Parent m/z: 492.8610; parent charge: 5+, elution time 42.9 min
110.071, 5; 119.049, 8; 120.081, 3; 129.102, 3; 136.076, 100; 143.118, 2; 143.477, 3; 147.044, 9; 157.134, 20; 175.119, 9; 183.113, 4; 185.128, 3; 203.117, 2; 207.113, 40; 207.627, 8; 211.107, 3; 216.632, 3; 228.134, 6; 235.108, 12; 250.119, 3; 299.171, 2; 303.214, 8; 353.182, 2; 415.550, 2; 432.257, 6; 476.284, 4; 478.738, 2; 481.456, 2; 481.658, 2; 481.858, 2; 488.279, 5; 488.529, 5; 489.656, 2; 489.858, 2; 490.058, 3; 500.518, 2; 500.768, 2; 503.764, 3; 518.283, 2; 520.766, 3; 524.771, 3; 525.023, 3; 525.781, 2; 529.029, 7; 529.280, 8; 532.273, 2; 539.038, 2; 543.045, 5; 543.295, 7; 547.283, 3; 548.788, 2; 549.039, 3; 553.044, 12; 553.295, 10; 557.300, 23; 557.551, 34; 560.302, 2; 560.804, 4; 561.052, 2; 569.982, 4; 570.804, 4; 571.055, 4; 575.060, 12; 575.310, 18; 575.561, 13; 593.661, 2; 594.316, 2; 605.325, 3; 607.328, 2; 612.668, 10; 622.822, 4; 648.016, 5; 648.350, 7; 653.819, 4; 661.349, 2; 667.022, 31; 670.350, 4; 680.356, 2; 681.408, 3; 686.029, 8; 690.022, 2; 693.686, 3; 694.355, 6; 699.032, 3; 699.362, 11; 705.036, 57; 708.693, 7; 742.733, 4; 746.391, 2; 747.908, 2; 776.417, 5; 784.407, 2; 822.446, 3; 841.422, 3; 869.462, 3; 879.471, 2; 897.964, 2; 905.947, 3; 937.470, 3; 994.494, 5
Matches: {"YALNYQRPPLH[+57.0215]IDKFDEKR": 0.55, "YALNYQRPPLHIDK[+57.0215]FDEKR": 0.10, "YALNYQRPPLHID[+57.0215]KFDEKR": 0.05}
Positional isomers that this scan does not fully resolve.
Assigned peaks under the best match: 136.076 -> imm Y | 705.036 -> y16³⁺ | 207.113 -> a2 | 667.022 -> y15³⁺ | 157.134 -> internal AL-CO | 235.108 -> b2 | 612.668 -> y14³⁺ | 175.119 -> y1 | 303.214 -> y2 | 207.627 -> y3-H2O²⁺ | 694.355 -> y5 | 228.134 -> internal LN | 432.257 -> y3 | 776.417 -> y12²⁺ | 110.071 -> imm H | 622.822 -> y9²⁺ | 569.982 -> y13³⁺ | 742.733 -> y17³⁺ | 185.128 -> internal AL | 822.446 -> y6 | 503.764 -> b8²⁺ | 120.081 -> imm F | 547.283 -> y4 | 216.632 -> y3²⁺ | 937.470 -> y7 | 525.781 -> y8²⁺ | 299.171 -> internal ALN | 415.550 -> y9³⁺

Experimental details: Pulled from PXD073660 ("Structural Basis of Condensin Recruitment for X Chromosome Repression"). Biological source: Caenorhabditis elegans. The peptides result from digestion with trypsin. MS used: Orbitrap Ascend.